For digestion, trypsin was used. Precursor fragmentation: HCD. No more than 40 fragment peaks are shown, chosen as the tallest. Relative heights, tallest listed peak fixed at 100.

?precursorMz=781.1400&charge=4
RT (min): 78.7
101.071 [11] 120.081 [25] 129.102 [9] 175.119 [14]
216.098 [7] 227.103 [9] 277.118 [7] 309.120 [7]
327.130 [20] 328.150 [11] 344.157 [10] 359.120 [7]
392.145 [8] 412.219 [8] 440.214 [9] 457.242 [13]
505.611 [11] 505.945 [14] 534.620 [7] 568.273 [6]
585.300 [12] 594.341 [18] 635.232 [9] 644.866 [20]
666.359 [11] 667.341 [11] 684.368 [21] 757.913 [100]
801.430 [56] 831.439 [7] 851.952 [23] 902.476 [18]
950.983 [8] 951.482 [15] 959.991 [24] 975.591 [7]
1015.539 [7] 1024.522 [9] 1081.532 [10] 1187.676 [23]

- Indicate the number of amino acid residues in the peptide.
  Residues: 29.

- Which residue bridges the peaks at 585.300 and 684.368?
  It works out to 99.068, which fits valine (V) (residue mass 99.068).

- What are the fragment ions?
  175.119 [y1], 975.591 [y9], 1187.676 [y11], 594.341 [y11++], 644.866 [y12++], 757.913 [y14++], 505.611 [y14+++], 801.430 [y15++], 534.620 [y15+++], 851.952 [y16++], 902.476 [y17++], 959.991 [y18++], 1081.532 [y21++], 216.098 [b2], 344.157 [b3], 457.242 [b4], 585.300 [b5], 684.368 [b6], 831.439 [b7], 950.983 [y18-H2O++], 951.482 [y18-NH3++], 327.130 [b3-NH3], 440.214 [b4-NH3], 568.273 [b5-NH3], 666.359 [b6-H2O], 667.341 [b6-NH3], 101.071 [a1], 227.103 [internal PE], 277.118 [internal FE], 328.150 [internal PET], 359.120 [internal DGAD], 392.145 [internal FED], 120.081 [imm F], 505.945 [y14+++ isotope]

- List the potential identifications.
  QSQIQVFEDGADTTSPETPDSSASKVLKR
Confidence in the match: confident